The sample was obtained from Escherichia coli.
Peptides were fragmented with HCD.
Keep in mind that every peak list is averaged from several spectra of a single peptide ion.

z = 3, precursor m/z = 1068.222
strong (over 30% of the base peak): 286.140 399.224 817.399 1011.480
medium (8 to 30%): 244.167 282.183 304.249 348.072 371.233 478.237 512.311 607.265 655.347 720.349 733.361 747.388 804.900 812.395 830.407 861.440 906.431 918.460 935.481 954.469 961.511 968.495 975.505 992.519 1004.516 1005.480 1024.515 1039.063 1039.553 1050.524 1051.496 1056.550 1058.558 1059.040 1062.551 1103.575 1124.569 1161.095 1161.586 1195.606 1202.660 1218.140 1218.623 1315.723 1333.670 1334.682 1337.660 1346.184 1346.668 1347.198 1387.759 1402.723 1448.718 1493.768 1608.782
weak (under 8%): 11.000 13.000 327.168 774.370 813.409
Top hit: DLGLIEQIDEKINLN[Deamidated]GGAIALGHPLGC[Carbamidomethyl]SGAR
How sure: secure
PTMs: deamidation on N15 and carbamidomethylation on C27
Molecular formula: C137H228N40O46S
Calculated monoisotopic mass: 3201.6452 Da
Explained intensity: 60%
Protein match: 3-ketoacyl-CoA thiolase FadA (fadA, P21151)
Protein positions: 321-351
Stretches of unproven order: D1-G3, E6-I8, K11-I12, G16-I19, G26-R31
Annotation:
- y8+, 817.399
- b3+, 286.140
- y10+, 1011.480
- b4+, 399.224
- y12+, 1195.606
- y26++ M+1, 1346.668
- y23++ M+1, 1161.586
- y16+, 1493.768
- y11+, 1124.569
- y16++, 747.388
- y26++, 1346.184
- parent-NH3+++, 1062.551
- y21++ M+1, 1039.553
- y9+, 954.469
- a4+, 371.233
- y27++, 1402.723
- y19++, 918.460
- y17+, 1608.782
- y22++, 1103.575
- y6+, 607.265
- b5+, 512.311
- y17++, 804.900
- y23++, 1161.095
- y26-NH3++, 1337.660
- y21++, 1039.063
- y18++, 861.440
- y7+, 720.349